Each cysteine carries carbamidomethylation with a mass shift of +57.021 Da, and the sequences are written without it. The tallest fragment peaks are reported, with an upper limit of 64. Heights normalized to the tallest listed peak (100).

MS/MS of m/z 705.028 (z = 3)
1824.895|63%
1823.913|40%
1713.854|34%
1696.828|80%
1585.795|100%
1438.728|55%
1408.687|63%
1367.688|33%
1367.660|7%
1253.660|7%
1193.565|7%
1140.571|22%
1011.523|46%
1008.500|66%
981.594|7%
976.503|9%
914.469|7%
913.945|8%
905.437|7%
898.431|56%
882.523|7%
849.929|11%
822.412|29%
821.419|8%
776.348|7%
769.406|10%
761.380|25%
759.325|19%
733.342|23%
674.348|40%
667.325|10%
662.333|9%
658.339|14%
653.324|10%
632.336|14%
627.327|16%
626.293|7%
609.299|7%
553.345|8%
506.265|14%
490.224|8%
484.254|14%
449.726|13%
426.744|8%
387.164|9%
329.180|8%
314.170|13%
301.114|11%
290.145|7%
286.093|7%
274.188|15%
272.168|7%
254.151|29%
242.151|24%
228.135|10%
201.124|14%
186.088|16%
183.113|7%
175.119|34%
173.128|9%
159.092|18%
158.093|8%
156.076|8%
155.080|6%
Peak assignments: 175.12 y1 +R; 274.19 y2 +V; 632.34 y5 +QTE; 761.38 y6 +E; 898.43 y7 +H; 449.73 y7++; 1011.52 y8 +L; 506.27 y8++; 1140.57 y9 +E; 1253.66 y10 +L; 627.33 y10++; 1367.69 y11 +N; 1438.73 y12 +A; 1585.80 y13 +F; 1713.85 y14 +Q; 158.09 y1-NH3; 1696.83 y14-NH3; 1823.91 y15-H2O; 1824.90 y15-NH3; 254.15 b3-H2O; 173.13 internal SL-CO; 183.11 internal SL-H2O; 186.09 internal AN; 201.12 internal SL; 228.14 internal NL; 242.15 internal LQ; 329.18 internal SLQ
Likeliest peptide: ASLQQFANLELHEQTEVR
Reliability: 50%
Other contenders: ASLQQFANIELHEQTEVR (prob. 50%)
These differ only by I and L, which have the same mass.
Observed mass: 2112.062 Da

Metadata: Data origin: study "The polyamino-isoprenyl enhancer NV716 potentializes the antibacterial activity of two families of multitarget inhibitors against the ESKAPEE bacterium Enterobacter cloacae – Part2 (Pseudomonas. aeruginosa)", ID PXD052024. The sample originates from Pseudomonas aeruginosa BWHPSA046. Conditions of this sample: strain: PAO1; material: total cell lysate; extract: streptavidin enrichment of desthiobiotin-clicked proteins. The protein sample was treated with trypsin for digestion. What were the spectra measured on? Q Exactive Plus. Where isotope peaks gave a fragment's charge, it was converted to its singly charged m/z.